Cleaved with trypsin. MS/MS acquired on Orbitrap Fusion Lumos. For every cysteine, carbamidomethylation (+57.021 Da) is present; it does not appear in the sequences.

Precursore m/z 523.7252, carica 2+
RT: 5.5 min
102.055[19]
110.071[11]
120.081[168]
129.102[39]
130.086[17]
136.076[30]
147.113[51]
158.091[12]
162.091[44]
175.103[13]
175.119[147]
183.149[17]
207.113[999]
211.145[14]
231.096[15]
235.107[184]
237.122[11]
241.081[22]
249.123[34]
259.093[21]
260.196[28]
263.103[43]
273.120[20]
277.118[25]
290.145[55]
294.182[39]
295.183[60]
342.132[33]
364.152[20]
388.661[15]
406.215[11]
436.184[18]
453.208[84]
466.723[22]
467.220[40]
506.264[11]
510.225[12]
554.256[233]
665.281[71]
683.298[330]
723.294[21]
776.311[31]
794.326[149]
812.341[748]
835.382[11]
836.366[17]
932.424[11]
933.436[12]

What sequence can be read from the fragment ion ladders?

Precursor m/z 523.7252, charge 2+, neutral mass 1045.436 Da.

The y series goes from the C-terminus, and its starting value is water plus a proton (19.018):
y1 175.119: +156.101 = R
y2 290.145: +115.026 = D
y3 453.208: +163.063 = Y
y4 554.256: +101.048 = T
y5 683.298: +129.042 = E
y6 812.341: +129.043 = E
Delta mass, final y ion to intact peptide (MH+): 234.10 = maybe A + Y, or F + S, or H + P; order not shown

b series, read from the N-terminus, beginning at a proton (1.007):
b2 235.107: +234.100 = maybe A + Y, or F + S, or H + P; order not shown
b3 364.152: +129.045 = E

Combined: [gap 234.100]EETYDR. These steps give only the mass of each gap.

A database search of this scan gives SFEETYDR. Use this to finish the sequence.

SF accounts for the 234.100 gap (calc. 234.100).
Peptide mass: 1045.435 Da (calculated).

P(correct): 99%
Assigned peaks: 102.055: E immonium, 120.081: F immonium, 136.076: Y immonium, 158.091: y1-NH3, 175.119: y1, 207.113: a2, 231.096: internal ET, 235.107: b2, 241.081: internal EE-H2O, 249.123: internal FE-CO, 259.093: internal EE, 273.120: y2-NH3, 277.118: internal FE, 290.145: y2, 364.152: b3, 436.184: y3-NH3, 453.208: y3, 554.256: y4, 665.281: y5-H2O, 683.298: y5, 794.326: y6-H2O, 812.341: y6